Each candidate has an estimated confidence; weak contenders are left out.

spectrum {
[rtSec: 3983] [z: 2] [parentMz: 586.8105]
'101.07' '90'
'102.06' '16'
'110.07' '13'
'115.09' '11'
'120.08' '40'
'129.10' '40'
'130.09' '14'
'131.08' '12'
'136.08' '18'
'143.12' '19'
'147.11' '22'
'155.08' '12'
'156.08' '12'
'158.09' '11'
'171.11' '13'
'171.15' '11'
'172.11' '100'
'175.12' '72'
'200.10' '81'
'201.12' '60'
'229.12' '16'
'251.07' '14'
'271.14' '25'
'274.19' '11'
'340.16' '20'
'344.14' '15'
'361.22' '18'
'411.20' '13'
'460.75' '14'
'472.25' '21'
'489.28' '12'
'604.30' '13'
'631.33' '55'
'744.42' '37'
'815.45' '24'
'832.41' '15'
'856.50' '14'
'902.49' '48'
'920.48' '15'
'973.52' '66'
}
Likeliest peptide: [Carbamidomethyl]-AAASALGGGWVR
Certainty: moderate, 70%
Observed mass: 1171.606 Da
Assigned peaks: 101.07 = a1; 143.12 = int. LG-CO; 158.09 = y1-NH3; 171.11 = int. LG; 172.11 = a2; 175.12 = y1; 200.10 = b2; 271.14 = b3; 274.19 = y2; 340.16 = b4-H2O; 411.20 = b5-H2O; 631.33 = y6; 744.42 = y7; 815.45 = y8; 902.49 = y9; 973.52 = y10

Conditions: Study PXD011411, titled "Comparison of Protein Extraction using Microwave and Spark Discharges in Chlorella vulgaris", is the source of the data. Sample species: Chlorella vulgaris. Pellets bead-homogenised in TRIS/NaCl/TCEP buffer with CHAPS rinse; acetone precipitation, TCEP reduction, iodoacetamide alkylation, trypsin digestion, C18 stage-tip desalting; nano-LC reversed-phase C18 245 min gradient on Q Exactive, DDA Top10 HCD, label-free. Proteolysis: trypsin. Spectra were acquired by HCD fragmentation; the instrument was Q Exactive.